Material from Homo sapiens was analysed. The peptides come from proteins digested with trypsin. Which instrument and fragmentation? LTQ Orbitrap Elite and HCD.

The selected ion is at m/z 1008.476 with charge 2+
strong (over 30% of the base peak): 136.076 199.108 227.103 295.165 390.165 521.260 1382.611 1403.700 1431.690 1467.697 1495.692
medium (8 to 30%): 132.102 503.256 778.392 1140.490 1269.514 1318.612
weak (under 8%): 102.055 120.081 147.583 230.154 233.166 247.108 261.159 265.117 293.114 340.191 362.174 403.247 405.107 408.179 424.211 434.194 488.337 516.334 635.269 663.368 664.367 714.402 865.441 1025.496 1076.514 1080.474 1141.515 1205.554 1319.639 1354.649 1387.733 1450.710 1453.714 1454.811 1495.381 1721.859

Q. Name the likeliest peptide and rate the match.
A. RVFIM[+15.9949]DSC[+57.0215]DELIPEYL
Posterior probability: 0.99

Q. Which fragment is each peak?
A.
- immonium E, 102.06
- immonium F, 120.08
- y1, 132.10
- immonium Y, 136.08
- PE-CO internal, 199.11
- PE internal, 227.10
- FI-CO internal, 233.17
- FI internal, 261.16
- EY-CO internal, 265.12
- EY internal, 293.11
- y2, 295.17
- IPE internal, 340.19
- PEY internal, 390.17
- b3, 403.25
- C[+57.0215]DE internal, 405.11
- y3, 424.21
- a4, 488.34
- y4-H2O, 503.26
- b4, 516.33
- y4, 521.26
- b10 2+, 635.27
- b5, 663.37
- b6, 778.39
- b9, 1140.49
- b10, 1269.51
- b11-CH4SO, 1318.61
- b11, 1382.61
- a12, 1467.70
- b12, 1495.69

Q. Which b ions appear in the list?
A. b3, b4, b5, b6, b9, b10, b11 and b12.

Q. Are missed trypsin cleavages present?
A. 1, located after R1.

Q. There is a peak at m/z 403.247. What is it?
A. It is b3 at m/z 403.247: the first 3 residues (RVF), charge 1+.

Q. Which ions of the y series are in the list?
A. y1, y2, y3 and y4.